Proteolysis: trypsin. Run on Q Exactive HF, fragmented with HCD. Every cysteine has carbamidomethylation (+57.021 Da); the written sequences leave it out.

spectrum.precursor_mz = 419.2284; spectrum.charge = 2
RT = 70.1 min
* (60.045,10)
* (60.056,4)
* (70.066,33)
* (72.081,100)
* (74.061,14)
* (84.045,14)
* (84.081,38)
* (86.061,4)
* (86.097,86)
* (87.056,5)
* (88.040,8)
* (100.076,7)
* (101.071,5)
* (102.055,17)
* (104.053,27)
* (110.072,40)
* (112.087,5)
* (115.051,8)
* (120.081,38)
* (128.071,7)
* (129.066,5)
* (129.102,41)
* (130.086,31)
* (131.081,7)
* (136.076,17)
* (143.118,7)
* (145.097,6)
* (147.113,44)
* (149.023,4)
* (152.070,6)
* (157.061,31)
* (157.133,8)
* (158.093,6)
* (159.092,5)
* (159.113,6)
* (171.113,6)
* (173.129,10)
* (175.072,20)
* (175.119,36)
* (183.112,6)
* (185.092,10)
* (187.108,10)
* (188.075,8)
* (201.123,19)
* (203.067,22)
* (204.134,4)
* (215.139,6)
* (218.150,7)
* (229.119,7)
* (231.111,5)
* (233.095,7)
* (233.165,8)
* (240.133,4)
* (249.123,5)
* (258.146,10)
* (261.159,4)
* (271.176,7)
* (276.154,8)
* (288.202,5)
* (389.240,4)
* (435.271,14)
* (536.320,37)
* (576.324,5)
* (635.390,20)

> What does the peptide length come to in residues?
7 residues long.

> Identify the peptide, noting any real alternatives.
{"SDVTFLR": 0.99}

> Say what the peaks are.
60.045 (a(1)), 72.081 (Imm-V), 74.061 (Imm-T), 86.097 (Imm-L/I), 88.040 (Imm-D), 112.087 (Imm-R-NH3), 120.081 (Imm-F), 158.093 (y(1)-NH3), 175.072 (a(2)), 175.119 (y(1)), 203.067 (b(2)), 271.176 (y(2)-NH3), 288.202 (y(2)), 435.271 (y(3)), 536.320 (y(4)), 635.390 (y(5))

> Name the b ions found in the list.
b2.

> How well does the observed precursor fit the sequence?
The calculated m/z is 419.2269, so the error is +3.6 ppm.